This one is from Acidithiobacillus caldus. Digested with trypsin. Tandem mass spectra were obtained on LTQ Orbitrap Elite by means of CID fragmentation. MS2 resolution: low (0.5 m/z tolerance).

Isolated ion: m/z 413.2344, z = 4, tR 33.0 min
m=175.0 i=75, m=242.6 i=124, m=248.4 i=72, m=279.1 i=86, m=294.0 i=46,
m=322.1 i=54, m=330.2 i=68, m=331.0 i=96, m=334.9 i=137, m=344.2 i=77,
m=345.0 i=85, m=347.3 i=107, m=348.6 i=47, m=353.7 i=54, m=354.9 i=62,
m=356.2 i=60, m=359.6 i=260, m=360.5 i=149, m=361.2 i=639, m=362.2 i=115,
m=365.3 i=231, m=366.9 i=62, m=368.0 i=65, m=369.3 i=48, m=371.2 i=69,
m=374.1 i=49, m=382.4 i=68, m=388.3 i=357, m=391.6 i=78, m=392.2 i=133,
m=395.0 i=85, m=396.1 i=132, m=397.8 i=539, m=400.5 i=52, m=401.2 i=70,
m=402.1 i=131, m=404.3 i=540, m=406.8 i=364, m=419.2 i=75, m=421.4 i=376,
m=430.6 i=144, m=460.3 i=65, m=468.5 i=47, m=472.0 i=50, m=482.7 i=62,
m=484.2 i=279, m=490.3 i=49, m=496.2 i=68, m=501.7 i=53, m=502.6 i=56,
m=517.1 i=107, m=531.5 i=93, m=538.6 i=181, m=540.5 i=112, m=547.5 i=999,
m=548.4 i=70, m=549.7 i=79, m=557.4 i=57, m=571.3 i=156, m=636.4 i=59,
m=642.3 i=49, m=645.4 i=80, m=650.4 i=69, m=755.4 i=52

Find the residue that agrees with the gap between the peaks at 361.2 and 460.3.
The spacing comes out at 99.1. That corresponds to valine (V), residue mass 99.1.

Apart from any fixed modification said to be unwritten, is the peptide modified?
No, none to report.

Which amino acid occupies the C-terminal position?
That is lysine (K).

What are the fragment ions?
b9++	547.5
y3	361.2
b10+++	397.8
y12+++	484.2
b5	571.3
y3 isotope	362.2
y9++	540.5
y13+++	517.1
y9-H2O++	531.5
y5++	279.1
b11++	645.4
y4	460.3
y5	557.4
b8++	490.3

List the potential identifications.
{"TVRVDHRDNPVLTK": 0.99}